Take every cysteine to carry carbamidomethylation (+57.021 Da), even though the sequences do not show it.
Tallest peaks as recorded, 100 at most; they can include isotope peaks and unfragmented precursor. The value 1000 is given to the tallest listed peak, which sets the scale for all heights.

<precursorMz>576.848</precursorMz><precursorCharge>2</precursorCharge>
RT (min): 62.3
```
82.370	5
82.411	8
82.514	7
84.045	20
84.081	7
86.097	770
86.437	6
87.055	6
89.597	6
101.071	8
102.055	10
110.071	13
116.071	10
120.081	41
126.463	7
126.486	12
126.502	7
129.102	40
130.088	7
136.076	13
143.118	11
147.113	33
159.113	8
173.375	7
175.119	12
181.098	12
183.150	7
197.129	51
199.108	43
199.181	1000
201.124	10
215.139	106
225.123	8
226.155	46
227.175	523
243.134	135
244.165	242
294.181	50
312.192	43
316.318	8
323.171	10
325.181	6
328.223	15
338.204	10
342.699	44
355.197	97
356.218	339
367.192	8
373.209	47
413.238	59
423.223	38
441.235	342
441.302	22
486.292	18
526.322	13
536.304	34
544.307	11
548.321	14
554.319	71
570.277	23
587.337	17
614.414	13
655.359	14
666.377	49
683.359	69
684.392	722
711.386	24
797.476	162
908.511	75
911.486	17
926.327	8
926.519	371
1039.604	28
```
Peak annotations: immonium E-H2O 84.05; immonium K-NH3 84.08; immonium L/I 86.10; immonium E 102.06; y1-H2O 129.10; y1-NH3 130.09; y1 147.11; PT-H2O internal 181.10; TL-H2O internal 197.13; PT internal 199.11; a2 199.18; TL internal 215.14; IE-H2O internal 225.12; y2-H2O 226.16; b2 227.18; IE internal 243.13; y2 244.17; IPT-H2O internal 294.18; IPT internal 312.19; a3 328.22; b3-H2O 338.20; y6++ 342.70; y3-H2O 355.20; b3 356.22; y3 373.21; EIPT internal 441.24; y4 486.29; y5 587.34; y6-H2O 666.38; y6 684.39; y7 797.48; y8-H2O 908.51; y8 926.52; y9 1039.60
Interpretation: LIEIPTLEPK, probability 0.99
Modified residues: none
Molecular formula: C54H93N11O16
Calculated mass: 1151.6802 Da
Backbone bonds with an ion: 9 of 9
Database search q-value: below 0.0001
Taxon: Sordaria macrospora
Neutral mass: 1151.681 Da

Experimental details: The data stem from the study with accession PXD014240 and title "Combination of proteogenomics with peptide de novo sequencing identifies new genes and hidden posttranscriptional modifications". Organism of origin: Sordaria macrospora. Conditions of this sample: strain: R19027 (wild type); genotype: wild type; genome: PRJNA391581; material: mycelium; time: 7 days; medium: BMM liquid medium; method: trypsin digestion, pH 8. Digestion enzyme: trypsin.